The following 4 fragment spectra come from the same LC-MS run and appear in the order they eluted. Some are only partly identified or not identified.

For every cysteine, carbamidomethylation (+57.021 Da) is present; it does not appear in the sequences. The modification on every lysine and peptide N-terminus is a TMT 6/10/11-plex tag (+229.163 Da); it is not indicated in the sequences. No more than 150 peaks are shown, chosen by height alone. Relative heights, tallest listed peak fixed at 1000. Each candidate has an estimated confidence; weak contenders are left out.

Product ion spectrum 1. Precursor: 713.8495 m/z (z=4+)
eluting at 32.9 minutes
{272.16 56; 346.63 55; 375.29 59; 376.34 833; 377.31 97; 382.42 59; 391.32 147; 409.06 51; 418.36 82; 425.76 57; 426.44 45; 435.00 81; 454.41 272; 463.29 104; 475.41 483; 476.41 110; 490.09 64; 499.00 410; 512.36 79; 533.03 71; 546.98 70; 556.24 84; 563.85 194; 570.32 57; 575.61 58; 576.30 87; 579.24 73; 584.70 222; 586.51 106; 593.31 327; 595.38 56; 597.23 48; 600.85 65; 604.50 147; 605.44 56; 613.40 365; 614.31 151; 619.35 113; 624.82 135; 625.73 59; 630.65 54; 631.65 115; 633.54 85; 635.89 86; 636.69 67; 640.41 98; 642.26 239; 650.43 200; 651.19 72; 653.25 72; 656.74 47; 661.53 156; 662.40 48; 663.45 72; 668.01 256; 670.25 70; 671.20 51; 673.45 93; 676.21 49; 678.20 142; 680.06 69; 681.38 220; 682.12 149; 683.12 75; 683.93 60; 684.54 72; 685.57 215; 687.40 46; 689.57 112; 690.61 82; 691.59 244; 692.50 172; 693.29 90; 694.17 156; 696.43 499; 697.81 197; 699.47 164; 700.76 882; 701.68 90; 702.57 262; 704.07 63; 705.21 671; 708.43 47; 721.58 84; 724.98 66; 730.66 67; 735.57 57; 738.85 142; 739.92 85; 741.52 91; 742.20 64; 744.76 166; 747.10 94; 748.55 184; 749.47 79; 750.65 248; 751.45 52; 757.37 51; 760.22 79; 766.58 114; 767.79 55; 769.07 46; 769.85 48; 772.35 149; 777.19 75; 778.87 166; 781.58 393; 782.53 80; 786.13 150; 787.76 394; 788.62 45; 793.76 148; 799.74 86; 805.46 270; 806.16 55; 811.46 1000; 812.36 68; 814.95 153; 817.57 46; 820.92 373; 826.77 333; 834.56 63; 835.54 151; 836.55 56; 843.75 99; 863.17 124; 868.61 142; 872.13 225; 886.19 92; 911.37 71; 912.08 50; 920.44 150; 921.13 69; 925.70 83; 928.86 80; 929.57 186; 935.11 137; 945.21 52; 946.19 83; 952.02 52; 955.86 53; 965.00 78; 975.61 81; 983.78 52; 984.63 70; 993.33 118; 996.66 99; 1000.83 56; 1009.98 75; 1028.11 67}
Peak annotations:
  376.34 y1 +K
  475.41 y2 +V
  604.50 y3 +T(fo)
  691.59 y4 +S
  748.55 y5 +G
  835.54 y6 +S
  786.13 y13 2+
  872.13 y15 2+ +GD
  512.36 b3 +APN
  613.40 b4 +T
  781.58 b6 +PA
  868.61 b7 +S
  996.66 b9 +GA
  499.00 b9 2+
  787.76 b15 2+
  673.45 y4-H2O
  595.38 b4-H2O
  377.31 y1 iso1
  476.41 y2 iso1
  605.44 y3 iso1
  614.31 b4 iso1
  749.47 y5 iso1
  782.53 b6 iso1
  836.55 y6 iso1
Putative IDs:
1. APNTPASGANGDGSM(ox)SQTQSGST(fo)VK (prob. 55%)
2. APNTPASGANGDGSM(ox)SQTQSGS(fo)TVK (prob. 30%)
3. other (prob. 15%)
These differ only in where the modification sits.

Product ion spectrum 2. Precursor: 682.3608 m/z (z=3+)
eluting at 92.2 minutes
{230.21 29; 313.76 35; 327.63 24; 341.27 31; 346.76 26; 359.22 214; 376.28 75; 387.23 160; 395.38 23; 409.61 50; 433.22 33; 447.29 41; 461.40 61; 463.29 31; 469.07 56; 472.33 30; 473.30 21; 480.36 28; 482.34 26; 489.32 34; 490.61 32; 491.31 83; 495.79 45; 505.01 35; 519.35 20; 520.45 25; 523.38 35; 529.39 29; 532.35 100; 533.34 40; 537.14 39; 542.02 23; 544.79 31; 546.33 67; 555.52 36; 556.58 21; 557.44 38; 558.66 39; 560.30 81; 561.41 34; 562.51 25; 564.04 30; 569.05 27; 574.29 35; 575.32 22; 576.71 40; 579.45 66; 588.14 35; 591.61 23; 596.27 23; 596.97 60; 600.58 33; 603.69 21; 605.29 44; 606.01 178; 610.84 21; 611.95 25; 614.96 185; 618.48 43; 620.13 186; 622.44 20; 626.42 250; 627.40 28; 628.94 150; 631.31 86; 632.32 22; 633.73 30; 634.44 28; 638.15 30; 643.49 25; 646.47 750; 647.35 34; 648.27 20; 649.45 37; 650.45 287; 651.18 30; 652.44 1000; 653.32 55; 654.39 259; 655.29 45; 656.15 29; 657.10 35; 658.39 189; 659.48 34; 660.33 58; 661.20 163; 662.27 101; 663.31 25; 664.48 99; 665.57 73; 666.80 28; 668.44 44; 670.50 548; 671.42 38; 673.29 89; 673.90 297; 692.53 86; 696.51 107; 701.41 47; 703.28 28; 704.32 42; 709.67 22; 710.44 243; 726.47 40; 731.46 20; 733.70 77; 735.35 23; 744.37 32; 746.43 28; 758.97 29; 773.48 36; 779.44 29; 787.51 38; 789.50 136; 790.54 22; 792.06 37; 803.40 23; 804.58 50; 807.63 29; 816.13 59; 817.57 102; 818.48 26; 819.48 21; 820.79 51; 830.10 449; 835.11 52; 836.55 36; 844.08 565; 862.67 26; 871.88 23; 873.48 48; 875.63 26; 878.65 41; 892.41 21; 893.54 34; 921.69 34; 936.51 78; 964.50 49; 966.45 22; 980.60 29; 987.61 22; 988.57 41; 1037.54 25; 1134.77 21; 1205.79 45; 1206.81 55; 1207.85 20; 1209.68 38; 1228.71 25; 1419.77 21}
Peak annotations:
  359.22 y3 +PSR
  472.33 y4 +L
  529.39 y5 +G
  626.42 y6 +P
  789.50 y7 +Y
  936.51 y8 +M(ox)
  1209.68 y11 +GST(fo)
  480.36 b2 +HI
  579.45 b3 +V
  692.53 b4 +L
  836.55 b6 +SG
  893.54 b7 +G
  980.60 b8 +S
  628.94 b10 2+ +T(fo)M(ox)
  1419.77 b11 +Y
  710.44 b11 2+
  844.08 b14 2+ +PGL
  620.13 b10-H2O 2+
  664.48 a4
  627.40 y6 iso1
  790.54 y7 iso1
Putative IDs:
1. HIVLSGGST(fo)M(ox)YPGLPSR (prob. 80%)
2. HIVLSGGS(fo)TM(ox)YPGLPSR (prob. 10%)
These differ only in where the modification sits.

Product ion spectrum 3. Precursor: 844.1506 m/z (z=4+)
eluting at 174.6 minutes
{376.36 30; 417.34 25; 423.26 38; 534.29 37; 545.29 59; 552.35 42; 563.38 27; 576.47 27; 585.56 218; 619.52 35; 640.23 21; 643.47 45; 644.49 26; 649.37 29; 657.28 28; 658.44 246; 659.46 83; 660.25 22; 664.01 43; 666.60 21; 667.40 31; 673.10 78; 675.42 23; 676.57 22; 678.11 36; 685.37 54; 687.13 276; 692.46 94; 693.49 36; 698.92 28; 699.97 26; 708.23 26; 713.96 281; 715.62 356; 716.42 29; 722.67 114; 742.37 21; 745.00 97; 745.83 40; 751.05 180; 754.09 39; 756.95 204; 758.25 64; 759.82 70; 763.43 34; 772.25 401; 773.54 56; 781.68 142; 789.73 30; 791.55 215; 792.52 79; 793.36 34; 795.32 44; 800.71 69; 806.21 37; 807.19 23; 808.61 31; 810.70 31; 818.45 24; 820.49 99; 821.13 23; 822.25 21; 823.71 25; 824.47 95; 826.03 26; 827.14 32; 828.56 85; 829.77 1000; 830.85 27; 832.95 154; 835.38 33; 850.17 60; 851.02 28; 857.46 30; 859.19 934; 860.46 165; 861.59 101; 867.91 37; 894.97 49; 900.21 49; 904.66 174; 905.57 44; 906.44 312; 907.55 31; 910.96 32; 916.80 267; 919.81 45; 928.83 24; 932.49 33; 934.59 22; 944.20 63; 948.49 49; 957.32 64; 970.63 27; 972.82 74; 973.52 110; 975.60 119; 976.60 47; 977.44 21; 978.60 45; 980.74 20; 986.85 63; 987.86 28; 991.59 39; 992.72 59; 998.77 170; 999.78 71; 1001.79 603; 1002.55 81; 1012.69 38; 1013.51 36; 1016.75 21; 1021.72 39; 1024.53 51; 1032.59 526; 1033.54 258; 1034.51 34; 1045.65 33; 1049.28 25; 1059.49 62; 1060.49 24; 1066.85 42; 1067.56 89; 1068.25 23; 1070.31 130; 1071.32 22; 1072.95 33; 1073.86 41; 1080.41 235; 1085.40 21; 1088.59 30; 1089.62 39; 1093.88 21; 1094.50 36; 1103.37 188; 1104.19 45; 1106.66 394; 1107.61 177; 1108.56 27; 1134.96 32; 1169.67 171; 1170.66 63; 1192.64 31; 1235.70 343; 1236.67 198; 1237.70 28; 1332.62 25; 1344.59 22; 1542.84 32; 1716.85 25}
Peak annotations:
  417.34 y3 +LER
  658.44 y5 +LQ
  860.46 y7 +SD
  975.60 y8 +D
  1032.59 y9 +G
  1169.67 y10 +H
  585.56 y10 2+
  1716.85 y15
  859.19 y15 2+
  916.80 y16 2+ +D
  1001.79 y18 2+ +GI
  1070.31 y19 2+ +H
  713.96 y19 3+
  756.95 y20 3+ +E
  824.47 y22 3+ +SD
  563.38 b2 +FW
  692.46 b3 +E
  791.55 b4 +V
  904.66 b5 +I
  991.59 b6 +S
  1106.66 b7 +D
  687.13 b9 2+ +EH
  715.62 b10 2+ +G
  1542.84 b11 +I
  772.25 b11 2+
  829.77 b12 2+ +D
  1103.37 b17 2+
  781.68 b18 3+ +H
  906.44 b22 3+
  1067.56 b26 3+
  1235.70 b8 or y22 2+
  659.46 y5 iso1
  693.49 b3 iso1
  792.52 b4 iso1
  861.59 y7 iso1
  905.57 b5 iso1
  976.60 y8 iso1
  1033.54 y9 iso1
  1107.61 b7 iso1
  1170.66 y10 iso1
Putative IDs:
1. FWEVISDEHGIDPT(fo)GTYHGDSDLQLER (prob. 45%)
2. FWEVISDEHGIDPTGT(fo)YHGDSDLQLER (prob. 40%)
3. other (prob. 15%)
These differ only in where the modification sits.

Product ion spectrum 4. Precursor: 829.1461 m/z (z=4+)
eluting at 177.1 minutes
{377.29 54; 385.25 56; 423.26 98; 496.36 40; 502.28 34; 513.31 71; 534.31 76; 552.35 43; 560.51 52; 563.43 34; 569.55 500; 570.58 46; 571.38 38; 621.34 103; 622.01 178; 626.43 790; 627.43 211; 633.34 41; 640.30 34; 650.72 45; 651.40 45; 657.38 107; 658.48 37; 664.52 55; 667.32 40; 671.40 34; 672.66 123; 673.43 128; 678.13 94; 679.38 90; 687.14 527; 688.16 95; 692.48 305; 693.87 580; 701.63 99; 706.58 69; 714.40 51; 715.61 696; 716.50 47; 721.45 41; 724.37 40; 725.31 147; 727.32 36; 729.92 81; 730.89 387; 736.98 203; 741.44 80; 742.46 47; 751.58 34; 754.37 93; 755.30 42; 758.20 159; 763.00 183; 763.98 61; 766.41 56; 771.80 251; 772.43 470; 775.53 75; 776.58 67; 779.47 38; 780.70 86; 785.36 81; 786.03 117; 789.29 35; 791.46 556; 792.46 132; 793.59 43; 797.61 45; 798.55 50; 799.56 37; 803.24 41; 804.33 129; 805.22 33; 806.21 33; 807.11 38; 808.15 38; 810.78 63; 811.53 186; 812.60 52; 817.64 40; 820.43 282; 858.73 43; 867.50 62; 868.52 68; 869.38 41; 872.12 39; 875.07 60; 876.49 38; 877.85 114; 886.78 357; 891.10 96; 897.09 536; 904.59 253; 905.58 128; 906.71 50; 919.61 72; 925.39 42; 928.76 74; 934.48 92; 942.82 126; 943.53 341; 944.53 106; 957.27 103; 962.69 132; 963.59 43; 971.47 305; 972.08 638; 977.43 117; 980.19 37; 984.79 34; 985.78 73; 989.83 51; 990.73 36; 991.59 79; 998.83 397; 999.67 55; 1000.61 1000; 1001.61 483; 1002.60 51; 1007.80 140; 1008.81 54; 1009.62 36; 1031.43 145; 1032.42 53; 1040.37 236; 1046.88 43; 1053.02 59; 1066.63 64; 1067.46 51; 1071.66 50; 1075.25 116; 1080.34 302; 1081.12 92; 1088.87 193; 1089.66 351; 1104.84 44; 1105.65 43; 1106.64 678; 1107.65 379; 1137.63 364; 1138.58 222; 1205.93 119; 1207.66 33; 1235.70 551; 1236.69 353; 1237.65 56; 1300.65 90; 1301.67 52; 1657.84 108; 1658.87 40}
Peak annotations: -
Putative IDs: not identified

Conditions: The specimen is from Homo sapiens. Sample details: run type: fraction series; strain: Jurkat; material: cells; health: T-cell acute lymphoblastic leukemia cell line; time: 4 hours; tmt channels: vehicle (DMSO) x3, ALV1 1 µM, ALV2 1 µM; fraction: 21. The digesting enzyme was trypsin. These are CID spectra acquired on Orbitrap Fusion Lumos. MS2 resolution: low (0.5 m/z tolerance).